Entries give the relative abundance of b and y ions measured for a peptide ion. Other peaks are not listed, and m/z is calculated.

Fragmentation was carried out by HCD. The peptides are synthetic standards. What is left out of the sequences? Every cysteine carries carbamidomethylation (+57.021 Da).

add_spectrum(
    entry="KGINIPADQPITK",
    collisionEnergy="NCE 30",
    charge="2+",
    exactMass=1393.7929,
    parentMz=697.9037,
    mz_array=np.array([147.113, 248.160, 299.208, 312.197, 413.251, 435.240, 458.297, 526.335, 586.356, 701.383, 772.420, 809.452, 869.473, 937.510, 982.557, 1147.647]),
    intensity_array=np.array([4, 8, 1, 1, 42, 1, 20, 45, 7, 3, 3, 2, 100, 5, 22, 1]),
    ion=["y1", "y2", "b3", "b6²⁺", "b4", "y8²⁺", "y4", "b5", "y5", "y6", "y7", "b8", "y8", "b9", "y9", "b11"]
)

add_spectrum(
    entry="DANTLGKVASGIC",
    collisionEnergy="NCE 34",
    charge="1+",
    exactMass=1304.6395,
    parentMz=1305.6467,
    mz_array=np.array([179.048, 187.071, 292.133, 301.114, 402.162, 436.186, 507.223, 515.246, 572.267, 606.292, 700.362, 734.387, 791.408, 799.431, 870.468, 904.492, 957.500, 1005.540, 1014.521, 1119.583, 1127.605, 1190.620]),
    intensity_array=np.array([9, 6, 2, 17, 92, 3, 5, 40, 24, 3, 15, 19, 39, 100, 33, 8, 10, 4, 6, 2, 9, 3]),
    ion=["y1", "b2", "y2", "b3", "b4", "y4", "y5", "b5", "b6", "y6", "b7", "y7", "y8", "b8", "b9", "y9", "b10", "y10", "b11", "y11", "b12", "y12"]
)

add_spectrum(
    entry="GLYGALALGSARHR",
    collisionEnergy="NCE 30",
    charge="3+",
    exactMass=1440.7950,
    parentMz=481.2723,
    mz_array=np.array([171.113, 175.119, 312.178, 334.176, 342.188, 398.730, 434.249, 490.791, 526.310, 554.820, 636.352, 683.370, 796.454, 867.491]),
    intensity_array=np.array([10, 13, 2, 2, 3, 5, 19, 22, 23, 100, 89, 2, 2, 1]),
    ion=["b2", "y1", "y2", "b3", "y6²⁺", "y7²⁺", "y8²⁺", "y9²⁺", "y10²⁺", "y11²⁺", "y12²⁺", "y6", "y7", "y8"]
)

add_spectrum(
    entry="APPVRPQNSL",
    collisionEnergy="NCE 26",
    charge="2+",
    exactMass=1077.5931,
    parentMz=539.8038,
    mz_array=np.array([169.097, 219.134, 266.150, 430.741, 455.759, 474.257, 504.285, 521.319, 558.288, 714.389, 746.431, 813.458, 860.474, 910.510, 1007.563]),
    intensity_array=np.array([30, 2, 1, 1, 10, 5, 65, 4, 3, 3, 2, 4, 2, 100, 1]),
    ion=["b2", "y2", "b3", "b8²⁺", "y8²⁺", "b9²⁺", "y9²⁺", "b5", "y5", "y6", "b7", "y7", "b8", "y8", "y9"]
)

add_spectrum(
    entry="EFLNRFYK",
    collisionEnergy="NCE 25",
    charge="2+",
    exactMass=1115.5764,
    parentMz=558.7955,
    mz_array=np.array([147.113, 277.118, 310.176, 420.740, 494.274, 727.389, 807.415, 840.473, 970.478]),
    intensity_array=np.array([67, 50, 33, 33, 67, 67, 50, 100, 83]),
    ion=["y1", "b2", "y2", "y6²⁺", "y7²⁺", "y5", "b6", "y6", "b7"]
)

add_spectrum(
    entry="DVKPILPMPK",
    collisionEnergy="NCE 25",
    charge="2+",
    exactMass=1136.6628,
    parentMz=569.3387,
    mz_array=np.array([147.113, 215.103, 244.166, 343.198, 382.239, 398.243, 462.291, 472.259, 511.825, 553.334, 585.343, 666.419, 698.427, 795.480, 894.512, 923.575]),
    intensity_array=np.array([3, 3, 22, 4, 2, 8, 42, 12, 17, 2, 2, 5, 2, 100, 12, 5]),
    ion=["y1", "b2", "y2", "b3", "b7²⁺", "y7²⁺", "y8²⁺", "y4", "y9²⁺", "b5", "y5", "b6", "y6", "y7", "b8", "y8"]
)

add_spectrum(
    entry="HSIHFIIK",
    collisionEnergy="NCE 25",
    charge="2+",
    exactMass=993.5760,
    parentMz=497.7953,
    mz_array=np.array([147.113, 225.098, 238.124, 260.197, 311.658, 338.182, 368.200, 373.281, 424.742, 429.266, 475.241, 520.349, 622.310, 657.408, 735.394, 770.492, 848.478, 857.524]),
    intensity_array=np.array([100, 62, 3, 78, 42, 11, 79, 14, 39, 17, 17, 18, 36, 28, 71, 57, 47, 79]),
    ion=["y1", "b2", "b4²⁺", "y2", "b5²⁺", "b3", "b6²⁺", "y3", "b7²⁺", "y7²⁺", "b4", "y4", "b5", "y5", "b6", "y6", "b7", "y7"]
)